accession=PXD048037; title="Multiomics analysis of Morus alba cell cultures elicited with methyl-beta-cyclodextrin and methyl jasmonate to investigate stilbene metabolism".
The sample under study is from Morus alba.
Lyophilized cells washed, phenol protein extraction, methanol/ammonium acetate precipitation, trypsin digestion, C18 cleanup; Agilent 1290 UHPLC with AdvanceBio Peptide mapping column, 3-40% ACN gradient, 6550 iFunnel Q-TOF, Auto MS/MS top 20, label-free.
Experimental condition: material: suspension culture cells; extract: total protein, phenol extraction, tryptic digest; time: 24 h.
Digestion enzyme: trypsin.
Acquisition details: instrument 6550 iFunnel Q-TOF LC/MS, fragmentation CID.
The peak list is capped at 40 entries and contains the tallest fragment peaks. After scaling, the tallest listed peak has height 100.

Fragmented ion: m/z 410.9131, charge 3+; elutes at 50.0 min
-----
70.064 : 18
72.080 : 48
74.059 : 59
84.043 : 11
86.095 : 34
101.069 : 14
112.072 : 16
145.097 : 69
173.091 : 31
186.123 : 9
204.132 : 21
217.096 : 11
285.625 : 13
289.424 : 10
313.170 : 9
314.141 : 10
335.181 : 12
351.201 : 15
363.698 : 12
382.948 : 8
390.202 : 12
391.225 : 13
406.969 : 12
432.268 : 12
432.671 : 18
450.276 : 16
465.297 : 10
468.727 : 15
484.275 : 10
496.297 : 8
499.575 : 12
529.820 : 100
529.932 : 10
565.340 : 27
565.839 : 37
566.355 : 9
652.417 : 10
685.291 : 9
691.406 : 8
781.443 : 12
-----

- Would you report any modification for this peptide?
  Negative.

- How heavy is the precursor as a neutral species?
  1229.717 Da, calculated as (m/z − 1.00728) × 3.

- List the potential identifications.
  {"TAERPLIVFGK": 0.99}

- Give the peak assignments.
  m/z 529.82: y9(2+)
m/z 145.10: a2
m/z 74.06: y1(2+)
m/z 72.08: immonium V
m/z 565.84: y10(2+) 13C
m/z 86.10: immonium L/I
m/z 173.09: b2
m/z 565.34: y10(2+)
m/z 204.13: y2
m/z 70.06: immonium P
m/z 450.28: y4
m/z 351.20: y3
m/z 391.23: b7(2+)
m/z 781.44: b7
m/z 84.04: immonium E-H2O
m/z 465.30: y8(2+)
m/z 186.12: y2-H2O

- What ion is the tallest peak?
  The signal at m/z 529.820 corresponds to y9(2+), namely the last 9 residues (ERPLIVFGK), charge 2+.

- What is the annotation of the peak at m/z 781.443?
  m/z 781.443 = b7; the first 7 residues (TAERPLI), charge 1+.

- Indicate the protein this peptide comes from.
  2-hydroxyacyl-CoA lyase (L484_027106, W9S901, Morus notabilis), residues 216 to 226.